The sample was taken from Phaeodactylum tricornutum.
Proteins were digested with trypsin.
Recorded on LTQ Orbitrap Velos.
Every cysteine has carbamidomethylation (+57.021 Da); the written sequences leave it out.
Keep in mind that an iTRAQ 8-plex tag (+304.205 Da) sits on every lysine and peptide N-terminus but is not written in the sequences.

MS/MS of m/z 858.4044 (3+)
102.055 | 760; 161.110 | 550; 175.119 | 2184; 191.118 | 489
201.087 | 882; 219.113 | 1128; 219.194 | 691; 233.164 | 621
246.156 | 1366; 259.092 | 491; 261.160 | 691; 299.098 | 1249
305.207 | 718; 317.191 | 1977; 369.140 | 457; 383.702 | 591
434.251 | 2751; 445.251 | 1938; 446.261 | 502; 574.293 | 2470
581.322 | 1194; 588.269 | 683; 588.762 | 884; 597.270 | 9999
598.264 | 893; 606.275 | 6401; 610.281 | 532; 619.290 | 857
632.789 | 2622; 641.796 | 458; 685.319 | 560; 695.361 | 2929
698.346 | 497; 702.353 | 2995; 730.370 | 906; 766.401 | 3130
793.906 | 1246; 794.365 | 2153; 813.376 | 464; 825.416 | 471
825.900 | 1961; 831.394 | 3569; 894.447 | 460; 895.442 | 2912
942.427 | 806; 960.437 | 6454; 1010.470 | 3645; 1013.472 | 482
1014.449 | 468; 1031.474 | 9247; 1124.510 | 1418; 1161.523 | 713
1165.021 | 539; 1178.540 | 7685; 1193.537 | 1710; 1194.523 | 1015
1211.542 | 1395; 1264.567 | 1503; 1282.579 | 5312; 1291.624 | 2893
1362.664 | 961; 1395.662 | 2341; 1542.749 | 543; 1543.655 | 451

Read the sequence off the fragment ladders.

The precursor's neutral mass is 2572.191 Da, given m/z 858.4044 and charge 3+.

y series read C-terminus first; origin at water plus a proton (19.018):
y1 175.119: +156.101 = R
y2 246.156: +71.037 = A
y3 317.191: +71.035 = A
y4 445.251: +128.060 = Q
y5 574.293: +129.042 = E
y6 702.353: +128.060 = Q
y7 831.394: +129.041 = E
y8 960.437: +129.043 = E
y9 1031.474: +71.037 = A
y10 1178.540: +147.066 = F
y11 1291.624: +113.084 = L/I
y12 1362.664: +71.040 = A
From the last y ion to the intact peptide (MH+): 1210.53 = unidentified residues

Series: b; read from: N-terminus; start: a proton (1.007):
b1 434.251: +433.244 = E with the terminal +304.21
b2 581.322: +147.071 = F
b3 695.361: +114.039 = N
b4 766.401: +71.040 = A
b5 895.442: +129.041 = E
b6 1010.470: +115.028 = D
b7 1124.510: +114.040 = N
b8 1211.542: +87.032 = S
b9 1282.579: +71.037 = A
b10 1395.662: +113.083 = L/I
b11 1542.749: +147.087 = F

The peptide in the match is EFNAEDNSALFAEEQEQAAR, at 2572.198 Da by calculation. Caveat: nothing in these steps tells L from I.

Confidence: almost certain, 99%
What each peak is: 102.055: E immonium | 175.119: y1 | 191.118: int(FA-CO) | 201.087: int(AE) | 219.113: int(FA) | 233.164: int(LF-CO) | 246.156: y2 | 259.092: int(EE) | 261.160: int(LF) | 317.191: y3 | 434.251: b1 | 445.251: y4 | 574.293: y5 | 581.322: b2 | 685.319: y6-NH3 | 695.361: b3 | 702.353: y6 | 766.401: b4 | 813.376: y7-H2O | 831.394: y7 | 895.442: b5 | 942.427: y8-H2O | 960.437: y8 | 1010.470: b6 | 1013.472: y9-H2O | 1014.449: y9-NH3 | 1031.474: y9 | 1124.510: b7 | 1161.523: y10-NH3 | 1178.540: y10 | 1193.537: b8-H2O | 1194.523: b8-NH3 | 1211.542: b8 | 1264.567: b9-H2O | 1282.579: b9 | 1291.624: y11 | 1362.664: y12 | 1395.662: b10 | 1542.749: b11